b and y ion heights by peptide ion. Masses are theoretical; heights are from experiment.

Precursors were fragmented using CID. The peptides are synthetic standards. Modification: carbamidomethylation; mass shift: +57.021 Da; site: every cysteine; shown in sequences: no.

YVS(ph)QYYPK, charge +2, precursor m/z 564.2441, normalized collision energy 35
244.166	44	y2
263.139	35	b2
285.650	1	y4++
349.679	2	y5++
407.229	28	y3
430.137	9	b3
433.178	19	y6++
482.712	10	y7++
558.196	6	b4
570.292	5	y4
698.351	10	y5
721.259	9	b5
865.349	100	y6
884.323	8	b6
964.418	4	y7
981.375	4	b7

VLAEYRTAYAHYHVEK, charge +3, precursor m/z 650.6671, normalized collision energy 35
213.160	2	b2
375.224	1	y3
406.706	3	y6++
512.283	3	y4
523.756	1	y8++
609.799	1	y10++
638.328	5	b11++
675.346	6	y5
719.859	3	b12++
732.404	3	b6
769.381	13	y12++
788.389	8	b13++
812.405	5	y6
833.902	10	y13++
837.923	8	b14++
869.421	100	y14++
883.442	3	y7
902.444	27	b15++
904.489	2	b8
925.963	16	y15++
1046.505	1	y8
1067.552	1	b9
1138.589	4	b10

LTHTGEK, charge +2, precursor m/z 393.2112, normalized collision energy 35
147.113	8	y1
215.139	34	b2
227.126	1	b4++
255.637	2	b5++
276.155	10	y2
286.145	75	y5++
320.158	5	b6++
333.177	14	y3
336.669	39	y6++
352.198	9	b3
434.225	19	y4
453.246	2	b4
510.267	7	b5
571.283	100	y5
639.310	16	b6
672.331	17	y6

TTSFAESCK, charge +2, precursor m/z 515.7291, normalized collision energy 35
203.103	22	b2
290.135	2	b3
307.143	3	y2
371.165	2	y6++
394.175	14	y3
414.681	7	y7++
437.203	3	b4
465.205	50	y8++
508.240	46	b5
523.218	12	y4
594.255	27	y5
637.283	4	b6
724.315	2	b7
741.324	20	y6
828.356	100	y7
884.345	4	b8
929.403	4	y8